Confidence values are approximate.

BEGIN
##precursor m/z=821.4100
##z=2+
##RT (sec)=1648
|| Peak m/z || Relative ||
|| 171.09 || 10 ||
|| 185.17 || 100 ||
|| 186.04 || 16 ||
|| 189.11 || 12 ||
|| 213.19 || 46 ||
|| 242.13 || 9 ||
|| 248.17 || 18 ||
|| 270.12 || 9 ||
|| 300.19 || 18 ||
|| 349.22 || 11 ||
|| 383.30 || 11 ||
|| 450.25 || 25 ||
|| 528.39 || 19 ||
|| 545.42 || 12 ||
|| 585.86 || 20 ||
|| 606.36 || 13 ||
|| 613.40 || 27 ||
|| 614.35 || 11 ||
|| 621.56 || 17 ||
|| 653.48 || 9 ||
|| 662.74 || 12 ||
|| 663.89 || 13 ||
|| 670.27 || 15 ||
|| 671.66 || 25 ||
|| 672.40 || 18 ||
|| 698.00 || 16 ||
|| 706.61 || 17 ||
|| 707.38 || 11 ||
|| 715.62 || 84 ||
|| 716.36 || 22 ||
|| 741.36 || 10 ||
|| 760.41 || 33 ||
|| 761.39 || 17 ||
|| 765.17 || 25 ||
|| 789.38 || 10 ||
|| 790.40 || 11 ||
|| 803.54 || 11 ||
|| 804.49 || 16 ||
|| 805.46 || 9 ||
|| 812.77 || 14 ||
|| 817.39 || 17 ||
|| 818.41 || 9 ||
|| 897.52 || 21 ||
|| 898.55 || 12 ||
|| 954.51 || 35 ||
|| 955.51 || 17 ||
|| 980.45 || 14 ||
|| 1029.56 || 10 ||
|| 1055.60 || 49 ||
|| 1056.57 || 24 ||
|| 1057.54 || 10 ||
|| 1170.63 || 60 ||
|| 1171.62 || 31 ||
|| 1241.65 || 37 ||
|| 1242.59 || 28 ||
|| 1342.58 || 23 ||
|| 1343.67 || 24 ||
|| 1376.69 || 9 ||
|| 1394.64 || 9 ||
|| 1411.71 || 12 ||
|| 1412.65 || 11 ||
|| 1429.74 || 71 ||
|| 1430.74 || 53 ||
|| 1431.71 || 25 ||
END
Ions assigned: a2 185.17; b2 213.19; y2 248.17; b3 300.19; y3 349.22; b4-H2O 383.30; y4 450.25; y9 2+ 528.39; y10 2+ 585.86; y5 613.40; y5 isotope 614.35; y11 2+ 621.56; b13 2+ 698.00; y13 2+ 715.62; y6 760.41; y6 isotope 761.39; y14 2+ 765.17; y7 897.52; y7 isotope 898.55; y8 954.51; y8 isotope 955.51; b10 1029.56; y9 1055.60; y9 isotope 1056.57; y10 1170.63; y10 isotope 1171.62; y11 1241.65; y11 isotope 1242.59; y12 1342.58; y12 isotope 1343.67; b13-H2O 1376.69; b13 1394.64; y13-H2O 1411.71; y13 1429.74; y13 isotope 1430.74
Candidates:
1. LVSTADTGHFYTTTK 0.99
Modifications: none | Elemental formula: C73H112N18O25 | Calculated monoisotopic mass: 1640.8046 Da | Matched intensity: 72%

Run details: Cleavage enzyme: trypsin. Peptides were fragmented with HCD and the spectra were recorded on Orbitrap Fusion Lumos. Expect fragment mass errors of up to 0.5 m/z.